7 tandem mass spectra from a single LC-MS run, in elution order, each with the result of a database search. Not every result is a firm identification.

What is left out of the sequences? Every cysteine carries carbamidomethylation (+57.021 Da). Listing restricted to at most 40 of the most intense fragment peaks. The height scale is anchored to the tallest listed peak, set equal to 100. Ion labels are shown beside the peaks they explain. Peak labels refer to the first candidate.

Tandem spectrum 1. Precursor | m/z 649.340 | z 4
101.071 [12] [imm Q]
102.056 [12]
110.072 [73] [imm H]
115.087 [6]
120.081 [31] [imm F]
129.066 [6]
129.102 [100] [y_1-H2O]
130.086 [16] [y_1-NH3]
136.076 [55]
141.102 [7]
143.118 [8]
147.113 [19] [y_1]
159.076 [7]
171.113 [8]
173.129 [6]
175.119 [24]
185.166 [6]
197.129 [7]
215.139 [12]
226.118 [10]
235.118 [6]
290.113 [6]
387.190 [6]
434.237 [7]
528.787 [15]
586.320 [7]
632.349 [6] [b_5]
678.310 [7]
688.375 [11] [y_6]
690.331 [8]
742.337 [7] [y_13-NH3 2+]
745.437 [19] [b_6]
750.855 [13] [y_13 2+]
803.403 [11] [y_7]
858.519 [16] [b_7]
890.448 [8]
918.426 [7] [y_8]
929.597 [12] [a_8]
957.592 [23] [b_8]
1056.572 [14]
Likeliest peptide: FRQLSILVHPDKNQDDADRAQK (highly likely, 90%)
Mods: none
Bonds covered: 9 of 21
From protein: DnaJ homolog subfamily C member 8 (DNAJC8, O75937)
Position in protein: 77-98
Order not shown by the fragments: F1-S5, P10-Q14, A17-Q21

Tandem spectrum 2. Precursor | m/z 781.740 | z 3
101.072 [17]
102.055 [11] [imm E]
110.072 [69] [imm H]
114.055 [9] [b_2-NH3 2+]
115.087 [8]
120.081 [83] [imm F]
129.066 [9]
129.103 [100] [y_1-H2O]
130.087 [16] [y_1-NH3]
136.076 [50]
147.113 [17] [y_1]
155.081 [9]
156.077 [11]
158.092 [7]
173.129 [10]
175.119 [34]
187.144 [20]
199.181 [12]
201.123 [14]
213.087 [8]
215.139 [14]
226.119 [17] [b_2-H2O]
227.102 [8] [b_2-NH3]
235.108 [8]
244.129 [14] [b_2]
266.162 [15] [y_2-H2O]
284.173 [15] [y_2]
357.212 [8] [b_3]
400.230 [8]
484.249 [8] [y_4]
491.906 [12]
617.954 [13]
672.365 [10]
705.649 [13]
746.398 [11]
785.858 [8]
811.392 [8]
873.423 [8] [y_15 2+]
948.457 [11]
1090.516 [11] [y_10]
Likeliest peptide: KDIIKFLQ(+0.98)EHGSDSFLAEHK (about even, 60%); else KDIIKFLQEHGSDSFLAEHK as its M+1 isotope (less likely, 30%)
Either deamidation, or the instrument picked a heavier isotope.
From protein: Peptidyl-prolyl cis-trans isomerase FKBP3 (FKBP3, Q00688)
Position in protein: 23-42

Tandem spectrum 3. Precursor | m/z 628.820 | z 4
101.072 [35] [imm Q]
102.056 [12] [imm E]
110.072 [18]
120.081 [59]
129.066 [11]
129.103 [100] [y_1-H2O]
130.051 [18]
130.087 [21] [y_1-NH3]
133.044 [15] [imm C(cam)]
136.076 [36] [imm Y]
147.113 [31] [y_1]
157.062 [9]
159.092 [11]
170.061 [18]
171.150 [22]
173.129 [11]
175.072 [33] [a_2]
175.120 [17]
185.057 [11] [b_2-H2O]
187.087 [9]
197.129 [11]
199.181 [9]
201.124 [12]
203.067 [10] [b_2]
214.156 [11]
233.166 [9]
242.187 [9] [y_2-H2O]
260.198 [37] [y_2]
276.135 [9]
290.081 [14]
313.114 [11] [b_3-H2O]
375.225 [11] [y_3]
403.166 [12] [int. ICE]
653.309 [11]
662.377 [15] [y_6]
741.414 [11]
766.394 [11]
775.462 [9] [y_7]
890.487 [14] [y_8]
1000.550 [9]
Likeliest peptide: DSQICELKYDKQIDLSTVDLK as its M+1 isotope (more likely than not, 65%); else DSQICELKYDKQ(+0.98)IDLSTVDLK (less likely, 20%)
Either deamidation, or the instrument picked a heavier isotope.
From protein: Mesencephalic astrocyte-derived neurotrophic factor (MANF, P55145)
Position in protein: 113-133

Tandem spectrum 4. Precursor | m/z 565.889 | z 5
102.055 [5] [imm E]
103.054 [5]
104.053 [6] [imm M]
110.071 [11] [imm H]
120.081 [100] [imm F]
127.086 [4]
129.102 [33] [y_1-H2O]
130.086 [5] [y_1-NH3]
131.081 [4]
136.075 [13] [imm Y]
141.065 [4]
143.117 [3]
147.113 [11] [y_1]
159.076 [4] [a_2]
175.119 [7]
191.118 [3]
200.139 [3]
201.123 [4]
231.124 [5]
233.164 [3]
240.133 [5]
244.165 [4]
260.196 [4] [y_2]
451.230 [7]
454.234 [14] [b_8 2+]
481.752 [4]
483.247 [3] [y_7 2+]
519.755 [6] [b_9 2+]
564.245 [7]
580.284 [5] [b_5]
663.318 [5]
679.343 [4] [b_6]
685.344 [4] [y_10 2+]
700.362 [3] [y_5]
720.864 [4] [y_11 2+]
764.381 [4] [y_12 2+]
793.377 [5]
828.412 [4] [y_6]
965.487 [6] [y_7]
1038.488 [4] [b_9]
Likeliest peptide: ADKQHVLDMLFSAFEKHQYYNLK (almost certain, 99%)
Mods: none
Bonds covered: 12 of 22
From protein: General transcription factor IIF subunit 2 (GTF2F2, P13984)
Position in protein: 178-200
Order not shown by the fragments: A1-H5, L7-D8, L10-F11, F14-K16, Y19-N21

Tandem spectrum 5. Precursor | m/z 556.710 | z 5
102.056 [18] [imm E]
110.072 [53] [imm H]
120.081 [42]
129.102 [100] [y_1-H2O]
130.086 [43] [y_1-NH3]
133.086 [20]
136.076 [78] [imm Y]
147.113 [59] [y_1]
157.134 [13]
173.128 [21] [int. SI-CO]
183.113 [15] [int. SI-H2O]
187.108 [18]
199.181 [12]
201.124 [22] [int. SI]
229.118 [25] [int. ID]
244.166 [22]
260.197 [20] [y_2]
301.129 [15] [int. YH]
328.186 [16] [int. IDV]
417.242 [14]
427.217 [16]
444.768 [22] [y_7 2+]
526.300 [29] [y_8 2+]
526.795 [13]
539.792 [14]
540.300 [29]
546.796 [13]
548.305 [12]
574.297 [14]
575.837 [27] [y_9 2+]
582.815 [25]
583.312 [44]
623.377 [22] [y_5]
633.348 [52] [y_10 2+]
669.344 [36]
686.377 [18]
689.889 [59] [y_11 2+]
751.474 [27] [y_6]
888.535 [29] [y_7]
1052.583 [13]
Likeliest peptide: (+42.01)-M(+15.99)LTELEKALNSIIDVYHKYSLIK (highly likely, 90%)
Mods: acetylation on the N-terminus and oxidation on M1
Bonds covered: 9 of 22
From protein: Protein S100-A8 (S100A8, P05109)
Position in protein: 1-23
Order not shown by the fragments: M1-I12, Y19-L21

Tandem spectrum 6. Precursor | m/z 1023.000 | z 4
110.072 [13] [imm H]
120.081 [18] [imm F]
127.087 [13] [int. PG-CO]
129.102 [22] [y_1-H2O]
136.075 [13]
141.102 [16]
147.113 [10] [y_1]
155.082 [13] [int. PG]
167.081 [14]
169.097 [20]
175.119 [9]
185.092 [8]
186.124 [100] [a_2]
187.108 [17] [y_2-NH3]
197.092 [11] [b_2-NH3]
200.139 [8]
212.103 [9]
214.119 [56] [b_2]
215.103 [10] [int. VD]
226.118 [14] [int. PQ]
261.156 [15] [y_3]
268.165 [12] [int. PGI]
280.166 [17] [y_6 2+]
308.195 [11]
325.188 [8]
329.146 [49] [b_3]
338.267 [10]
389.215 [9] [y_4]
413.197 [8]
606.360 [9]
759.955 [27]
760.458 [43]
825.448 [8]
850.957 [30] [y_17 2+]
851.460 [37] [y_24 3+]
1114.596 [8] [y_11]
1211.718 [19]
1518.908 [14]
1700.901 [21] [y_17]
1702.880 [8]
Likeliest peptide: NVDVSEN(+0.98)EMEEIFHQILQTMPGIATFSSRPQAVQGGK (less likely, 30%); else NVDVSENEMEEIFHQILQTMPGIATFSSRPQAVQGGK as its M+1 isotope (less likely, 20%); else NVDVSENEMEEIFHQ(+0.98)ILQTMPGIATFSSRPQAVQGGK (less likely, 20%); else NVDVSENEMEEIFHQILQ(+0.98)TMPGIATFSSRPQAVQGGK (less likely, 15%)
From protein: Translation initiation factor IF-3, mitochondrial (MTIF3, Q9H2K0)
Position in protein: 198-234

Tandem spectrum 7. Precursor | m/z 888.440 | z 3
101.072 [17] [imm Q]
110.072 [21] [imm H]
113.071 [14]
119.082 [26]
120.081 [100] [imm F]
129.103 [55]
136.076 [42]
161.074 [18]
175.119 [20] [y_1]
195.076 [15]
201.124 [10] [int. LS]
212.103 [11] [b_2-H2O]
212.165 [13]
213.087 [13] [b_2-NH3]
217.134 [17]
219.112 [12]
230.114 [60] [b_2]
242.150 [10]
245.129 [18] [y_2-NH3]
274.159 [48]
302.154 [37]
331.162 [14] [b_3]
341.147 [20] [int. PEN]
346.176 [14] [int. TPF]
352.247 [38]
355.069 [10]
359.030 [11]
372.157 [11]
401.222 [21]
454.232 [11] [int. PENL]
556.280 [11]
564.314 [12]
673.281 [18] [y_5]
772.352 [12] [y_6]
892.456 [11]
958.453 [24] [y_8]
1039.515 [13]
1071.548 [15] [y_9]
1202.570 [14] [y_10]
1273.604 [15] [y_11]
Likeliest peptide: TQTPFTPENLFLAMLSVVHCNSR as its M+1 isotope (about even, 45%); else TQTPFTPEN(+0.98)LFLAMLSVVHCNSR (about even, 45%)
Either deamidation, or the instrument picked a heavier isotope.
From protein: Periphilin-1 (PPHLN1, Q8NEY8)
Position in protein: 427-449

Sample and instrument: The sample is from Homo sapiens. Conditions of this sample: material: peripheral blood mononuclear cells; treatment: inflammatory stimulation; extract: nuclear proteins; method: Q Exactive LC-MS/MS. The digest was prepared with trypsin. The experiment used HCD for fragmentation.